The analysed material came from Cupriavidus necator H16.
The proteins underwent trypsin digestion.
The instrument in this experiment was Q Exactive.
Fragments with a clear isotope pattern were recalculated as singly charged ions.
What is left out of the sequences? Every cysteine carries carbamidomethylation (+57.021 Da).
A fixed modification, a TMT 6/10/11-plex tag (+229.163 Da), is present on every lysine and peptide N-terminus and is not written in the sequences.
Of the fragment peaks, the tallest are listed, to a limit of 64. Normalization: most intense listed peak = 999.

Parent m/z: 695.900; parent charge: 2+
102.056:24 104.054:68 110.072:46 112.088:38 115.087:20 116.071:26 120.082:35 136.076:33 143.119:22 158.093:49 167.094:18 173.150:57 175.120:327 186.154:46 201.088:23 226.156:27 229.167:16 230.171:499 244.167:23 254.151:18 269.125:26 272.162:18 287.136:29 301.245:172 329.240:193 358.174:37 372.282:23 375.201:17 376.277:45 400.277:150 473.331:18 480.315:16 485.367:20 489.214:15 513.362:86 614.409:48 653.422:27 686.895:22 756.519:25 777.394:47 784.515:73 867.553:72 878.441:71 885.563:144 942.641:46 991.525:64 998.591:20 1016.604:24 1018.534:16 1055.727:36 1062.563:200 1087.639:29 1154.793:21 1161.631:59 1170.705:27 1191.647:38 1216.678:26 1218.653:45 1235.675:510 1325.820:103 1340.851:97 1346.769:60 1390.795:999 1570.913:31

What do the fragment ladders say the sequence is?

The precursor's neutral mass is 1389.785 Da, given m/z 695.900 and charge 2+.

y series, C-terminal residue first, counted from water plus a proton (19.018):
y1 175.120: +156.102 = R
y3 375.201: +200.081 = a gap (could be A + E, in either order)
y 777.394: +402.193 = a gap that this step does not resolve
y 878.441: +101.047 = T
y 991.525: +113.084 = L/I
y 1062.563: +71.038 = A
Final y -> MH+: 328.23 = V with the terminal +229.16

b-ion ladder, read starting at the N-terminus, from a single proton (1.007):
b1 329.240: +328.233 = V with the terminal +229.16
b2 400.277: +71.037 = A
b3 513.362: +113.085 = L/I
b4 614.409: +101.047 = T
b6 784.515: +170.106 = a gap (could be A + V, or G + L/I, in either order)
b7 885.563: +101.048 = T
b8 1016.604: +131.041 = M
b9 1087.639: +71.035 = A
b10 1216.678: +129.039 = E
The last b ion falls 156.10 short of MH+ minus water, which corresponds to R

Partial sequence: VALT<gap 170.106>TMAER. Leu and Ile weigh the same, so both are written L.

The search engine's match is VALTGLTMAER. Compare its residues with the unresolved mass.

170.106 = GL (calculated 170.106)
Whole peptide: calculated 1389.785 Da, measured 1389.785.

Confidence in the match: confident, 99%
What each peak is: 175.120 y1; 375.201 y3; 777.394 y7; 878.441 y8; 991.525 y9; 1062.563 y10; 329.240 b1; 400.277 b2; 513.362 b3; 614.409 b4; 784.515 b6; 885.563 b7; 1016.604 b8; 1087.639 b9; 1216.678 b10; 158.093 y1-NH3; 287.136 y2-NH3; 358.174 y3-NH3; 489.214 y4-NH3; 653.422 b5-H2O; 867.553 b7-H2O; 998.591 b8-H2O; 301.245 a1; 372.282 a2; 485.367 a3; 756.519 a6; 686.895 precursor-H2O 2+; 1390.795 precursor; 254.151 internal-LTG-H2O; 272.162 internal-LTG; 102.056 immonium E; 104.054 immonium M; 112.088 immonium R-NH3; 230.171 tag ion